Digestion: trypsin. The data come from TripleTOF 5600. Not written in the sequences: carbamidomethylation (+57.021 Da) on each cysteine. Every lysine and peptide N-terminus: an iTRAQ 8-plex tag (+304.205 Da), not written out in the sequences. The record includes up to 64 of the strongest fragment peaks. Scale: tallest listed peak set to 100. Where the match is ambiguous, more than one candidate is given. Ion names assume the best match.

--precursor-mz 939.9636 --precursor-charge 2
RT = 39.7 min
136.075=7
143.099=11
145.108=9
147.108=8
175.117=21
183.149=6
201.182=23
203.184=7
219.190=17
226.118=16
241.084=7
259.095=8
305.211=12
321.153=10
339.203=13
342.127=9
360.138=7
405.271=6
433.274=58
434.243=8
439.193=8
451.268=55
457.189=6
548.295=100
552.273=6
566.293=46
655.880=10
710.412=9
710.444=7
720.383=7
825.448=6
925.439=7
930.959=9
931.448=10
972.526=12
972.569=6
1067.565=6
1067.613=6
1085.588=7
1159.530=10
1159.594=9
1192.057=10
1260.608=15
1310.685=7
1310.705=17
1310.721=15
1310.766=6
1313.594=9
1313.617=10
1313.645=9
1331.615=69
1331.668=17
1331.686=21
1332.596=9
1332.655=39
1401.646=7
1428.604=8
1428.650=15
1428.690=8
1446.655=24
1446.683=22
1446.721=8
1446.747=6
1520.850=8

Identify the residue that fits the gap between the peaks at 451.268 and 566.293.
Peak-to-peak difference 115.025; matches aspartate (D), residue mass 115.027.

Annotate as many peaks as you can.
136.075	immonium Y
175.117	y1
305.211	intact tag
321.153	y2-NH3
405.271	a1
433.274	b1
434.243	y3-NH3
451.268	y3
548.295	b2
566.293	y4
720.383	b4
925.439	y7
930.959	parent-H2O^2
931.448	parent-NH3^2
1067.565	b7
1159.530	y9
1260.608	y10
1313.617	y11-H2O
1313.645	b9
1331.615	y11
1428.650	b10
1446.655	y12

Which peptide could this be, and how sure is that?
QN(+0.98)ATSFLMDDIYR (99%)

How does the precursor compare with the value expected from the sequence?
With a calculated m/z of 939.9641, the error comes to -0.5 ppm.

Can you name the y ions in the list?
y1, y3, y4, y7, y9, y10, y11 and y12.